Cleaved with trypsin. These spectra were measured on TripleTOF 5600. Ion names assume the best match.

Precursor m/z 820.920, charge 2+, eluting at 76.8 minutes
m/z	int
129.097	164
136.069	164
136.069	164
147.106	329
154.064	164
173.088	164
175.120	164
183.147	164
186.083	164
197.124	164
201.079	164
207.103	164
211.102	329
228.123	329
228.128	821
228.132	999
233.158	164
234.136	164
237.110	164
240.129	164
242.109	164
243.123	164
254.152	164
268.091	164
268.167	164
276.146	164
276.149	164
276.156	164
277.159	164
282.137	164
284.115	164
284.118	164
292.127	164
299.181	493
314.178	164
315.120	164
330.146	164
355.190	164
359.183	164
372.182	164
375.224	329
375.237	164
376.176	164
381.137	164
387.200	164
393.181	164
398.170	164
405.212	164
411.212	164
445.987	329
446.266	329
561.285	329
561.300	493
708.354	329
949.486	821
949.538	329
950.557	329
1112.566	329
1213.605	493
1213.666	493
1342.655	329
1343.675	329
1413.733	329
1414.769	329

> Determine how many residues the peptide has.
The peptide is 14 residues long.

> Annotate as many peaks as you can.
276.156 -> y2, 375.224 -> y3, 446.266 -> y4, 561.285 -> y5, 708.354 -> y6, 949.486 -> y8, 1112.566 -> y9, 1213.605 -> y10, 1342.655 -> y11, 228.132 -> b2, 405.212 -> YQL internal

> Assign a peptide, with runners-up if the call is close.
LNAETYQLFDAVEK
Conf.: 99%

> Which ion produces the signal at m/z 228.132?
The m/z 228.132 peak is b2, meaning the first 2 residues (LN), charge 1+.

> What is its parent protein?
Uncharacterized protein (CHLRE_12g517150v5, A8J6A7), residues 104 to 117.

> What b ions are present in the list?
b2.